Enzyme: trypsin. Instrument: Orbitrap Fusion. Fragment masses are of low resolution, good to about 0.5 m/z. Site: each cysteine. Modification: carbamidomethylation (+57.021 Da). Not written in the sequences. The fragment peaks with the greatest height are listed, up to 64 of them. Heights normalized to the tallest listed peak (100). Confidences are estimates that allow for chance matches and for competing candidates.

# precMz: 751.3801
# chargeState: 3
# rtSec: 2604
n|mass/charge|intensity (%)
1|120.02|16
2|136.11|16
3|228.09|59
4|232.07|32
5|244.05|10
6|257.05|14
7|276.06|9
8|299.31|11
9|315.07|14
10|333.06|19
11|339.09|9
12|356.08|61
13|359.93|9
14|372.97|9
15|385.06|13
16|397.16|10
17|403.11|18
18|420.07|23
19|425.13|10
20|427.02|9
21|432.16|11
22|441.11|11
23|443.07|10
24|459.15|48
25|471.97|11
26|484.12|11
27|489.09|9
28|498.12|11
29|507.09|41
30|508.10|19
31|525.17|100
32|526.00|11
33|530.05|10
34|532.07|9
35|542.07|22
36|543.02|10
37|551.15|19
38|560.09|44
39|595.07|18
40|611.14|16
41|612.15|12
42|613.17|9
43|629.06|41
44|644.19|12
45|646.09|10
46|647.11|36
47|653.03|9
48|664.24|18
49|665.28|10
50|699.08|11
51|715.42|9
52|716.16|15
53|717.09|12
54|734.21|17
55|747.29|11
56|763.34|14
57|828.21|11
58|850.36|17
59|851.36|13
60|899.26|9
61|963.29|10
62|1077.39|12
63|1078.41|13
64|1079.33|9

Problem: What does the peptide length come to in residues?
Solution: 21 residues long.

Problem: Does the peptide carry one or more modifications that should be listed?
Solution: No, none.

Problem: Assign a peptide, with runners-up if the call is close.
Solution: {"ATDENIALAFQDLSVLMAMAK": "99%"}

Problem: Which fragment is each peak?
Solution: 120.02 imm(F) | 276.06 y5++ | 403.11 y4-NH3 | 420.07 y4 | 551.15 y5 | 644.19 b6 | 664.24 y6 | 665.28 y6 isotope | 715.42 b7 | 763.34 y7 | 828.21 b8 | 850.36 y8 | 899.26 b9 | 963.29 y9 | 1078.41 y10 | 1079.33 y10 isotope

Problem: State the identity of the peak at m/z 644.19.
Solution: Ion b6 is the peak at m/z 644.19: the first 6 residues (ATDENI), charge 1+.

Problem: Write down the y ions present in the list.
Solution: y4, y5, y6, y7, y8, y9 and y10.

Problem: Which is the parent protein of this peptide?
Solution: Vacuolar protein-sorting-associated protein 36 (Vps36, Q9VU87, Drosophila melanogaster), residues 185 to 205.